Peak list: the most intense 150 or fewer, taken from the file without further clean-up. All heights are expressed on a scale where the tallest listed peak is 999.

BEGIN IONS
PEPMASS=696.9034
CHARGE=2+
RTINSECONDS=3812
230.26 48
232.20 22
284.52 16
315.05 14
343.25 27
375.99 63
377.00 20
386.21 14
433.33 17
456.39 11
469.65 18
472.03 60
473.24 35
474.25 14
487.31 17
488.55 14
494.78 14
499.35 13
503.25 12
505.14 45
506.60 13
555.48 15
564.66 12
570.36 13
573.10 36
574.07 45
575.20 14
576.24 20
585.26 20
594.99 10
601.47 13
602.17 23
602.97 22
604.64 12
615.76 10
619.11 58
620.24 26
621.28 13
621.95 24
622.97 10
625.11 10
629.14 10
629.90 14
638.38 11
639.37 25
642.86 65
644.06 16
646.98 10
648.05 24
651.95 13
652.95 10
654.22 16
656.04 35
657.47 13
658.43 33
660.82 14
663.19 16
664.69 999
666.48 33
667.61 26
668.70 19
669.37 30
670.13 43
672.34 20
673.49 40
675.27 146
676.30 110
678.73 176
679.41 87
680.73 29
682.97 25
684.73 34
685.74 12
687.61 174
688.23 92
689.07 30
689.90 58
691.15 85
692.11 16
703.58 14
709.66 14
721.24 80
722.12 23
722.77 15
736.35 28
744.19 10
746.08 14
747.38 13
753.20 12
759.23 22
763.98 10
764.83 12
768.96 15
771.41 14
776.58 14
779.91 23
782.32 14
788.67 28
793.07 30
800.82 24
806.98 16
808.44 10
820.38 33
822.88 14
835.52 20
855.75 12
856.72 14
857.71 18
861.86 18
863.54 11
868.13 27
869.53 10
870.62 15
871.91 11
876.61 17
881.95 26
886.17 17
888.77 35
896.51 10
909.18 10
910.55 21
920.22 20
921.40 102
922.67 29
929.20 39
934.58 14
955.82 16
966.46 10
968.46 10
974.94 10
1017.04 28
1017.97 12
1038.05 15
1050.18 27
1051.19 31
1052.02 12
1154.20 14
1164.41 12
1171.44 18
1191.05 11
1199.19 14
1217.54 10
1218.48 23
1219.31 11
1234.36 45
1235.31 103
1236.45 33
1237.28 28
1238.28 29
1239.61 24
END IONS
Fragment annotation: 375.99: y1 +K(+229.16), 505.14: y2 +E, 721.24: y4 +SE, 820.38: y5 +V, 921.40: y6 +T, 343.25: b1 +(+229.16)-L, 472.03: b2 +E, 573.10: b3 +T, 759.23: b5 +VS, 687.61: prec-H2O 2+, 377.00: y1 iso1, 722.12: y4 iso1
ID: (+229.16)-LETVSEEK(+229.16) (prob. 99%)
Formula: C55[13C]8H107N11[15N]2O21
Calculated monoisotopic mass: 1391.7914 Da
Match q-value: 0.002
Measured neutral mass: 1391.792 Da
Order not fixed by the main ion series: none

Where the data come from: Organisms in this study: Homo sapiens and Mus musculus. The sample: material: hippocampus; tmt channels: Ubqln2 knockout and wild type littermates mixed; method: TMT10-plex SPS-MS3, Orbitrap Fusion; fraction: 11. Proteolysis was carried out with trypsin. The experiment used CID for fragmentation. The fragment scans are low resolution (about ±0.5 m/z).